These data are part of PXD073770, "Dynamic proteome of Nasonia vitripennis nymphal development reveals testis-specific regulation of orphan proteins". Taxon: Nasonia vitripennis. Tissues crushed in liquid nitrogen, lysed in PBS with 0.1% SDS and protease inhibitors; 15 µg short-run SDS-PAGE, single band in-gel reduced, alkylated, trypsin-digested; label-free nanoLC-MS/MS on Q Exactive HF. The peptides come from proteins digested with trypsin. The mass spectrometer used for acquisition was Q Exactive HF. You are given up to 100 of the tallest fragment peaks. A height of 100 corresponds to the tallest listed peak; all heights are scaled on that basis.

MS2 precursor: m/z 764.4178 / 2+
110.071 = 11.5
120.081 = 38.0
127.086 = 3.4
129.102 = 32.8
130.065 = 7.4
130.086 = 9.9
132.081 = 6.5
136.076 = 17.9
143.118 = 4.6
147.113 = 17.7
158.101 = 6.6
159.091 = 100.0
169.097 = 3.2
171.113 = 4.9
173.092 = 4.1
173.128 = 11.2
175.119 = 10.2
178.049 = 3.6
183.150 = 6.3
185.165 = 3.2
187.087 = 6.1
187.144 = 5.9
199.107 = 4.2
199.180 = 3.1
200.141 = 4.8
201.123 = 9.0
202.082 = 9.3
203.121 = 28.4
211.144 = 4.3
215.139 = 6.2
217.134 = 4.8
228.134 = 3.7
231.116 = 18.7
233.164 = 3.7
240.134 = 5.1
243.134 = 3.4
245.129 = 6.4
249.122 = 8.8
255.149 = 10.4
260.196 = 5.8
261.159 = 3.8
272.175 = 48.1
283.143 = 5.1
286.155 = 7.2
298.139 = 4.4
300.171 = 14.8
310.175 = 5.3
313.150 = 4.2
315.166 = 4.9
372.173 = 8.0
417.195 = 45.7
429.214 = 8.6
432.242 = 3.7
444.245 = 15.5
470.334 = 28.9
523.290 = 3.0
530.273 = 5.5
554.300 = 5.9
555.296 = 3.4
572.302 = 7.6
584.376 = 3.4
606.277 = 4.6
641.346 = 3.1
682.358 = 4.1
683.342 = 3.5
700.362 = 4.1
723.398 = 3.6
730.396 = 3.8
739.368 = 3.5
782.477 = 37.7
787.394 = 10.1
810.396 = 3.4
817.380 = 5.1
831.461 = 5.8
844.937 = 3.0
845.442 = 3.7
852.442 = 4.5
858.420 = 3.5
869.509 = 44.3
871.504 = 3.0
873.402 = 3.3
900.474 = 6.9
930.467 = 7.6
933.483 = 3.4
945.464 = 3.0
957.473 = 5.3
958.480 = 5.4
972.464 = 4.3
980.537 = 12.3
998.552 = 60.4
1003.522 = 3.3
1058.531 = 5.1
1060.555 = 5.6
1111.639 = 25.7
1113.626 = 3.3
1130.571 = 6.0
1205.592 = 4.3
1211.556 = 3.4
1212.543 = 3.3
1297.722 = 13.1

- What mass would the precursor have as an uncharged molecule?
  It comes to 1526.821 Da, via (m/z − 1.00728) × 2.

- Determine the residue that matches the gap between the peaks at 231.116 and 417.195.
  The gap amounts to 186.079; the matching residue is tryptophan (W) at residue mass 186.079.

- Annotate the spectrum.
  147.113: y1, 260.196: y2, 470.334: y4, 584.376: y5, 782.477: y7, 869.509: y8, 998.552: y9, 1111.639: y10, 1297.722: y11, 231.116: b2, 417.195: b3, 129.102: y1-H2O, 130.086: y1-NH3, 980.537: y9-H2O, 203.121: a2, 171.113: int. PT-CO, 183.150: int. PL-CO, 199.107: int. PT, 211.144: int. PL, 215.139: int. IE-CO, 243.134: int. IE, 272.175: int. WI-CO, 286.155: int. VW, 300.171: int. WI, 313.150: int. PTN, 429.214: int. WIE, 523.290: int. PTNPL, 159.091: imm. W

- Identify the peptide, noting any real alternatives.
  MVWIESPTNPLLK (very high)